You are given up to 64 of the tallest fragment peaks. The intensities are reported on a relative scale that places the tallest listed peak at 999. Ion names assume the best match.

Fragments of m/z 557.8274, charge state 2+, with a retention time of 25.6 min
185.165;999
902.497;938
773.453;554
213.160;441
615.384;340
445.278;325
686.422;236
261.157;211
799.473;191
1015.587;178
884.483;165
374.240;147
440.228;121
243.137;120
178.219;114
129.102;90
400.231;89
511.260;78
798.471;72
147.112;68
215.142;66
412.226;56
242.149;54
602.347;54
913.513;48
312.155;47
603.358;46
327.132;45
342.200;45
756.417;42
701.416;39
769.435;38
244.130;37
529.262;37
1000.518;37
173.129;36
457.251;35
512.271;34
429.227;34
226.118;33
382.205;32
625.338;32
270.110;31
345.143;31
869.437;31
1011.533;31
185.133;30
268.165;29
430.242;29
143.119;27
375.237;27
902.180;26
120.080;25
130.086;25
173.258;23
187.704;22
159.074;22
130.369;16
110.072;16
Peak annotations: y1 = 147.112; y2 = 261.157; y3 = 374.240; y4 = 445.278; y6 = 615.384; y7 = 686.422; y8 = 773.453; y9 = 902.497; y10 = 1015.587; b2 = 213.160; b3 = 342.200; y1-H2O = 129.102; y1-NH3 = 130.086; y2-NH3 = 244.130; y9-H2O = 884.483; a2 = 185.165; int AGI = 242.149; int LE = 243.137; int ESAG = 345.143
Possible peptides: {"VLESAGIALNK": "almost certain"}
PTMs: none; Molecular formula: C49H87N13O16; Monoisotopic mass: 1113.6394 Da; Error: +0.8 ppm; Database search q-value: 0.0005

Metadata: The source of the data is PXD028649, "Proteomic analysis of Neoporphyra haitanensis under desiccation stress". In terms of species, the sample is from Pyropia haitanensis. The peptides result from digestion with trypsin. Recorded with HCD fragmentation (instrument: Orbitrap Fusion Lumos).